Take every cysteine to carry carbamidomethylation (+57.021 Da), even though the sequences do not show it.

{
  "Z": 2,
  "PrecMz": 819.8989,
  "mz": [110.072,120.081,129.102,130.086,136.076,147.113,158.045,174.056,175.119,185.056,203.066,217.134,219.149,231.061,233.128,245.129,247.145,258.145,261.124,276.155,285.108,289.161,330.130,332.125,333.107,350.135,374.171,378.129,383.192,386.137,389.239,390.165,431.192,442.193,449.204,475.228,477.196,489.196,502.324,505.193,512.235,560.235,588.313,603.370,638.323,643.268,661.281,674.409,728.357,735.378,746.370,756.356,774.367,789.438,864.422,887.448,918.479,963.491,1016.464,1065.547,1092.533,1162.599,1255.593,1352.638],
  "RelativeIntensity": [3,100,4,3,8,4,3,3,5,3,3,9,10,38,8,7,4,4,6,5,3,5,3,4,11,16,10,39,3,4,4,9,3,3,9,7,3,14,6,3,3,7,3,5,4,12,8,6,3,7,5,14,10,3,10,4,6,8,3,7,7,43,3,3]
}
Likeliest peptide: N(+0.98)DFVPFEDATLIEK - high
Modifications: deamidation on N1; Theoretical neutral mass: 1637.7825 Da; Intensity explained: 66%; Bond coverage: 12 of 13; Order not shown by the fragments: N1-D2
Fragment ions: immonium F = 120.081, y1-H2O = 129.102, y1-NH3 = 130.086, y1 = 147.113, a2 = 203.066, int(PF-CO) = 217.134, int(FV-CO) = 219.149, b2 = 231.061, int(PF) = 245.129, int(FV) = 247.145, y2-H2O = 258.145, y2 = 276.155, a3 = 350.135, int(PFE) = 374.171, b3 = 378.129, y3 = 389.239, a4 = 449.204, b4 = 477.196, int(PFED) = 489.196, y4 = 502.324, int(PFEDA) = 560.235, y5 = 603.370, int(PFEDAT) = 661.281, y6 = 674.409, y7 = 789.438, y8 = 918.479, y9 = 1065.547, y10 = 1162.599

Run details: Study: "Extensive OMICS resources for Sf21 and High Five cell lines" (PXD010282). Species in the dataset: Spodoptera frugiperda and Trichoplusia ni. Sample details: strain: Sf21; material: cells; extract: tryptic peptides, high pH reversed-phase prefractionated; method: MaxQuant Andromeda peak list, HCD FTMS. Digestion protease: trypsin. Processing: isotope clusters collapsed and converted to charge 1; other peaks left as measured.